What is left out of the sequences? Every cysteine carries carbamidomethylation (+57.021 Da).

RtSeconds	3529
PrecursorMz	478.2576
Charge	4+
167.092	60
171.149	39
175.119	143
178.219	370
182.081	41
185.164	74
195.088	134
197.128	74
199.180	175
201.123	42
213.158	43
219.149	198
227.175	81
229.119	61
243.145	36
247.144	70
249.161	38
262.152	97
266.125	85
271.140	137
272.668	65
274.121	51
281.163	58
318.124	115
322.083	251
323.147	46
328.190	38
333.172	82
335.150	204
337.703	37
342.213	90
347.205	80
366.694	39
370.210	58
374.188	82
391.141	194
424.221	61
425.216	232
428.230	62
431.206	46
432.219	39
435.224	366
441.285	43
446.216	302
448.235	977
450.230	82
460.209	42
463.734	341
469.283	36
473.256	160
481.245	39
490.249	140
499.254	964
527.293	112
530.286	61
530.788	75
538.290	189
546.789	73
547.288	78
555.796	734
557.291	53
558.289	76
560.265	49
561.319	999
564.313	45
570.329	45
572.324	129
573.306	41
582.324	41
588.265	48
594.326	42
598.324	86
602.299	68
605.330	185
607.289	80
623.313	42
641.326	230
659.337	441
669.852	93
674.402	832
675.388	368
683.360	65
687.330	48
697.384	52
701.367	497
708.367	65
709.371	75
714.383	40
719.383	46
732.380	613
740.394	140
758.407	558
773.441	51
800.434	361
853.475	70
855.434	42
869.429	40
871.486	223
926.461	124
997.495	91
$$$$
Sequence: MK(+114.04)VVEVLAGHGHLYSR
How sure: 0.99
Molecular formula: C84H136N26O23S | Error: +1.1 ppm | Intensity explained: 38% | Cleavages seen: 12 of 15 | Protein: Fatty acid synthase (FASN, P49327) | Taxon: Homo sapiens | Order taken from the database: M1-K2, G11-L13
Fragment matches:
y1	175.119
y2	262.152
AGH internal	266.125
AGHG internal	323.147
VVE internal	328.190
y9+++	333.172
y6++	366.694
b2	374.188
y3	425.216
y7++	435.224
K(+114.04)VV internal	441.285
y8++	463.734
b3	473.256
y9-H2O++	490.249
y9++	499.254
y10-H2O++	546.789
y10-H2O++ iso1	547.288
y10++	555.796
K(+114.04)VVE internal	570.329
b4	572.324
y11++	605.330
y12++	669.852
b5-H2O	683.360
b5	701.367
y13++	719.383
y6	732.380
b6	800.434
y8	926.461
y9	997.495

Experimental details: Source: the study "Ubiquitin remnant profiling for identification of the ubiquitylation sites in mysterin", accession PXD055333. Sample organism: Homo sapiens. The sample: strain: HEK293T; material: cells; extract: K-ε-GG ubiquitin remnant peptide enrichment. For digestion, trypsin was used. Which instrument and fragmentation? Orbitrap Fusion Lumos and HCD.